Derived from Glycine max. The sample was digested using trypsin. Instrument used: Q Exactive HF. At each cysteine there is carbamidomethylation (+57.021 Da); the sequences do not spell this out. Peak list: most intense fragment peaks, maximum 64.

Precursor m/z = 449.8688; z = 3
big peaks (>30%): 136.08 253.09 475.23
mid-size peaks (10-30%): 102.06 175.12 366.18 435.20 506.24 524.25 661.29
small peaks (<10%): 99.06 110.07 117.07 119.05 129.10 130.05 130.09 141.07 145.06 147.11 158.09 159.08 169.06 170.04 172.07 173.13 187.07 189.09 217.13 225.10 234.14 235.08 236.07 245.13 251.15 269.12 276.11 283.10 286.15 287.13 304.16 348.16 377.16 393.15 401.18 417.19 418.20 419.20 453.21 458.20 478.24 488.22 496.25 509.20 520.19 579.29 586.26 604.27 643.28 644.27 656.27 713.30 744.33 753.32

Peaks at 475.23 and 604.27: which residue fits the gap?
The peaks are 129.04 apart, matching glutamate (E) with residue mass 129.04.

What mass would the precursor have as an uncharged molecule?
It is 1346.585 Da, since (m/z − 1.00728) × 3 gives that value.

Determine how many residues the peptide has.
12 residues in total.

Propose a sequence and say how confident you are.
DHISAYGEGNER (99%)

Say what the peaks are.
136.08 is Imm-Y | 475.23 is y4 | 253.09 is b2 | 661.29 is y6 | 506.24 is b5-H2O | 102.06 is Imm-E | 366.18 is b3 | 175.12 is y1 | 435.20 is b4-H2O | 524.25 is b5 | 453.21 is b4 | 187.07 is int. GE | 604.27 is y5 | 159.08 is int. SA | 141.07 is int. SA-H2O | 110.07 is Imm-H | 586.26 is y5-H2O | 225.10 is a2 | 643.28 is y6-H2O | 458.20 is y4-NH3 | 348.16 is b3-H2O | 418.20 is y3 | 304.16 is y2 | 401.18 is y3-NH3 | 235.08 is b2-H2O | 251.15 is int. HI | 744.33 is b7 | 158.09 is y1-NH3 | 172.07 is int. GN | 496.25 is a5 | 287.13 is y2-NH3 | 169.06 is int. GE-H2O | 286.15 is y2-H2O

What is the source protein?
Glutamine synthetase (LOC100780873, I1MFC4), residues 339 to 350 (other genes whose proteins hold it: 5).

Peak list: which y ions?
y1, y2, y3, y4, y5 and y6.

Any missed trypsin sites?
No, none.

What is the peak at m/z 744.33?
The signal at m/z 744.33 is annotated b7: the first 7 residues (DHISAYG), charge 1+.